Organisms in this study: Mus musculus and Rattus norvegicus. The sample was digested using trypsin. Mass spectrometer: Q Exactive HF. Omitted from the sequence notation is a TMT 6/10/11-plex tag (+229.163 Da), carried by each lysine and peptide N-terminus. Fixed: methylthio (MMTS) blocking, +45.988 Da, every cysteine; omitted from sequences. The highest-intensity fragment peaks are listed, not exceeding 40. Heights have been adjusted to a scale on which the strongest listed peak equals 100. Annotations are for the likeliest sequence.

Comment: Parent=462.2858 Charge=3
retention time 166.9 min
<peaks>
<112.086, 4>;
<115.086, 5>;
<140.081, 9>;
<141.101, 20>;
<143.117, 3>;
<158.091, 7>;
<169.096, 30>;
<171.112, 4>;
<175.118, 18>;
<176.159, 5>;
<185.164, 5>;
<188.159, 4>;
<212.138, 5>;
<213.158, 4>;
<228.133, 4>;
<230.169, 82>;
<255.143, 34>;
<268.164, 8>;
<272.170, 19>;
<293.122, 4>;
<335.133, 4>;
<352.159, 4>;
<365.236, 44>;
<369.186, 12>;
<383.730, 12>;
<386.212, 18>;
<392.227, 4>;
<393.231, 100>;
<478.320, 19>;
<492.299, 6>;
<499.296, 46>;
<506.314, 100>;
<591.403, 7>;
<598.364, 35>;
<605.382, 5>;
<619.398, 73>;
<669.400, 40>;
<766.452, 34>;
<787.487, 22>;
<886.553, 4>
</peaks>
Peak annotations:
- 506.314: b(2)
- 393.231: b(1)
- 230.169: tag ion
- 619.398: b(3)
- 499.296: y(4)
- 365.236: a(1)
- 669.400: y(6)
- 598.364: y(5)
- 766.452: y(7)
- 255.143: y(2)-NH3
- 169.096: internal PA
- 787.487: b(5)
- 141.101: internal PA-CO
- 272.170: y(2)
- 478.320: a(2)
- 175.118: y(1)
- 386.212: y(3)
- 383.730: y(7)^2+
- 369.186: y(3)-NH3
- 268.164: internal PAV
- 591.403: a(3)
- 158.091: y(1)-NH3
- 185.164: internal VL-CO
- 228.133: internal LN
- 213.158: internal VL
- 171.112: internal AV
- 886.553: b(6)
- 112.086: imm(R-NH3)
- 143.117: internal AV-CO
Proposed sequence: YLLPAVLNPR
Reliability: 99%
Mods: only the fixed ones
Calculated mass: 1383.8441 Da
Precursor error: -6.2 ppm
Matched intensity: 94%
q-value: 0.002
Measured neutral mass: 1383.836 Da
Residues the ladder does not order: none